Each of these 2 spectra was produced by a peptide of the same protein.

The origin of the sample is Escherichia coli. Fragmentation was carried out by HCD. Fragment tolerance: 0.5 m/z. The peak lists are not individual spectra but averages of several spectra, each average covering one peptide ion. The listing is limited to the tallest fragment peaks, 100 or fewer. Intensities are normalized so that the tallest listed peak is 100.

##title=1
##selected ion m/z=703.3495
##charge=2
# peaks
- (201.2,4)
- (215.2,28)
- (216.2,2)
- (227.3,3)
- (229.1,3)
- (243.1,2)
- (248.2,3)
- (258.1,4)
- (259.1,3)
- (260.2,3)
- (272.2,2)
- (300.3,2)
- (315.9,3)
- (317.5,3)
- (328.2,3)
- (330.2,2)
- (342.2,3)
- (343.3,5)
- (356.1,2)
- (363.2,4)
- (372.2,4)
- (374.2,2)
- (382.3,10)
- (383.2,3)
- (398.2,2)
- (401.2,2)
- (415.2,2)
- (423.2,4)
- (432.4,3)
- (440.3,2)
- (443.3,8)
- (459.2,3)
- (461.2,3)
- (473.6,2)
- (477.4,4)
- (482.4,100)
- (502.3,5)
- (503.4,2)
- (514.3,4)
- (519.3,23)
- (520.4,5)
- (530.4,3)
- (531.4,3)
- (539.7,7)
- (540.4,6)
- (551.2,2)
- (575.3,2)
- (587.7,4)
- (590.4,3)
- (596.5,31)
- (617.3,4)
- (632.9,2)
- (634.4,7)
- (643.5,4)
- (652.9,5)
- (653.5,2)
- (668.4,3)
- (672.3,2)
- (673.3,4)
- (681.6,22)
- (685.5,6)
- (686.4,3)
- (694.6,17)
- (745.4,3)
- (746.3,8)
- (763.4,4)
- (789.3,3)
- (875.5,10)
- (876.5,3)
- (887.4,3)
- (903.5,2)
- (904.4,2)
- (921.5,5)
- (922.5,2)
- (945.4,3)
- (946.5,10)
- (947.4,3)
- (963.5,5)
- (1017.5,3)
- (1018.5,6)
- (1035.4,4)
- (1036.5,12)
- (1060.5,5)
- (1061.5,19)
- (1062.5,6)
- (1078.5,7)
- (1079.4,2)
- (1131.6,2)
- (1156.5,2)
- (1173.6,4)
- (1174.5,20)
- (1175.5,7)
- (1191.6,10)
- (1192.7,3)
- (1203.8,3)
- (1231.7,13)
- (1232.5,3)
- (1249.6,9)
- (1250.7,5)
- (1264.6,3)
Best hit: TIIDAEEDSTRR
Match confidence: 99%
Annotated peaks: 215.2 [b2]; 300.3 [a3]; 328.2 [b3]; 382.3 [y6++]; 432.4 [y3]; 443.3 [b4]; 482.4 [y8++]; 502.3 [y4-NH3]; 514.3 [b5]; 519.3 [y4]; 520.4 [y4 isotope]; 596.5 [y10++]; 617.3 [y5-NH3]; 634.4 [y5]; 694.6 [prec-H2O++]; 745.4 [y6-H2O]; 746.3 [y6-NH3]; 763.4 [y6]; 875.5 [y7-NH3]; 876.5 [y7-NH3 isotope]; 887.4 [b8]; 946.5 [a9 or y8-NH3]; 963.5 [y8]; 1060.5 [y9-H2O]; 1061.5 [y9-NH3]; 1062.5 [y9-NH3 isotope]; 1078.5 [y9]; 1079.4 [y9 isotope]; 1173.6 [y10-H2O]; 1174.5 [y10-NH3]; 1175.5 [y10-NH3 isotope]; 1191.6 [y10]; 1192.7 [y10 isotope]; 1231.7 [b11]; 1232.5 [b11 isotope]

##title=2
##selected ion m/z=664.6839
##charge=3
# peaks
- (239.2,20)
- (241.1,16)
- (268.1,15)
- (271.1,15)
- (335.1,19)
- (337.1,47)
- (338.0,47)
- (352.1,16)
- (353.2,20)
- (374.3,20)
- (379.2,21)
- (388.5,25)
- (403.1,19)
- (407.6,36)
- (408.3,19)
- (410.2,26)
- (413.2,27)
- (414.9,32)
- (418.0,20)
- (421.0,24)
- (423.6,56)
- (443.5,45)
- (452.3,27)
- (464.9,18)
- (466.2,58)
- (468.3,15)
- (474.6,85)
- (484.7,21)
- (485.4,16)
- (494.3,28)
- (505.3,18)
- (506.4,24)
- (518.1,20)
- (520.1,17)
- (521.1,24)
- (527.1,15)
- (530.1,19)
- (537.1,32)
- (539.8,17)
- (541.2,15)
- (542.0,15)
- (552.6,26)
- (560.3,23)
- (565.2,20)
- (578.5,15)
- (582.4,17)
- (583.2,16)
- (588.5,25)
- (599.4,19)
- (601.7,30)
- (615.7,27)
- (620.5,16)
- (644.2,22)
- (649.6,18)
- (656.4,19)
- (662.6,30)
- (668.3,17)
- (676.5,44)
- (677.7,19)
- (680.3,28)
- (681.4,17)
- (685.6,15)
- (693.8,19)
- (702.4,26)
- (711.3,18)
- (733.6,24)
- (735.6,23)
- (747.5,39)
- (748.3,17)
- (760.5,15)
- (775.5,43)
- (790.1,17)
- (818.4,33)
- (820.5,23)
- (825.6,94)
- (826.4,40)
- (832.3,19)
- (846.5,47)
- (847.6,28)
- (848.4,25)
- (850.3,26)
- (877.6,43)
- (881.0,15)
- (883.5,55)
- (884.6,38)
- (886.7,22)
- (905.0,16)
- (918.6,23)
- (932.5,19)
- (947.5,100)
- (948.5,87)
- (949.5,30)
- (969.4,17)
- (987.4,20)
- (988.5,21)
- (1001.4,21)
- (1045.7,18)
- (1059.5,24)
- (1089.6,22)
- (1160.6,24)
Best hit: SQHLPLVAAQPGIWM[Oxidation]AEK
Match confidence: 99%
Annotated peaks: 335.1 [b3-H2O]; 353.2 [b3]; 466.2 [b4]; 494.3 [y4]; 676.5 [b6]; 680.3 [y5]; 775.5 [b7]; 820.5 [y15++]; 846.5 [b8]; 847.6 [b8 isotope]; 850.3 [y7]; 947.5 [y8]; 1045.7 [b10]

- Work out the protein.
  Enterobactin synthase component F (entF, P11454).

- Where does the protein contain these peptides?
  SQHLPLVAAQPGIWMAEK (2-19), TIIDAEEDSTRR (1040-1051).

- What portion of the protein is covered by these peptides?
  30 of 1293 residues covered (2%).